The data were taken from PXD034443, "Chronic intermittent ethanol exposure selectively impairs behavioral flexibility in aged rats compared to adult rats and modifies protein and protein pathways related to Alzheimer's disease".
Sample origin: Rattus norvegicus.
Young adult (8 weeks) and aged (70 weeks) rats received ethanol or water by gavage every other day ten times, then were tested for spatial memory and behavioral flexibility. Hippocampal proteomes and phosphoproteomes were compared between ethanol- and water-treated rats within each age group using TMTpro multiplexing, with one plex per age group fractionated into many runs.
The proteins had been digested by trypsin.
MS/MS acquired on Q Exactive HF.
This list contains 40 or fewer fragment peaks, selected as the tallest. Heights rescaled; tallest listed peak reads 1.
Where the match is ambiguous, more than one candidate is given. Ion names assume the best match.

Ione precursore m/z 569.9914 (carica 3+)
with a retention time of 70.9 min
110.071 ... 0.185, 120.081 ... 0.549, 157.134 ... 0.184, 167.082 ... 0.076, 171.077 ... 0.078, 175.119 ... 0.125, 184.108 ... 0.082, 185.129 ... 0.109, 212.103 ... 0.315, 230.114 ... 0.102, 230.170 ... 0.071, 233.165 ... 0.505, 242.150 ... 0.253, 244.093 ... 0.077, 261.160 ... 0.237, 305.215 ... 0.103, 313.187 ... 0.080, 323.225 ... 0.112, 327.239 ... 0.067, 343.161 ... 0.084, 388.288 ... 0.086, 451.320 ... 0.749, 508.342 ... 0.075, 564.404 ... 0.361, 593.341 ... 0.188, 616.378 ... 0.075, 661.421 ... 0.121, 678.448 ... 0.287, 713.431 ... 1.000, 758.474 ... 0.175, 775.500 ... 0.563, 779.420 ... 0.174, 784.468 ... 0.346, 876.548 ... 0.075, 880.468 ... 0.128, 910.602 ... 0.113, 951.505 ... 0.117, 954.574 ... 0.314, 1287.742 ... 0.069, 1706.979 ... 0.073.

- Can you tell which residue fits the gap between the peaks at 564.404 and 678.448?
  gap=114.044; residue=asparagine (N); residue mass=114.043

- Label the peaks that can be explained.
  {"y1": 451.320, "y4": 775.500, "imm F": 120.081, "a2": 233.165, "y2": 564.404, "int(PN)": 212.103, "y3": 678.448, "b2": 261.160, "y4-NH3": 758.474, "y3-NH3": 661.421, "intact tag": 305.215, "int(QT)": 230.114, "int(VDQ)": 343.161, "int(PN-CO)": 184.108, "int(DQ)": 244.093, "y5": 876.548}

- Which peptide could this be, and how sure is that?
  1. FIVDQTQTPNLK[TMTpro] [0.99]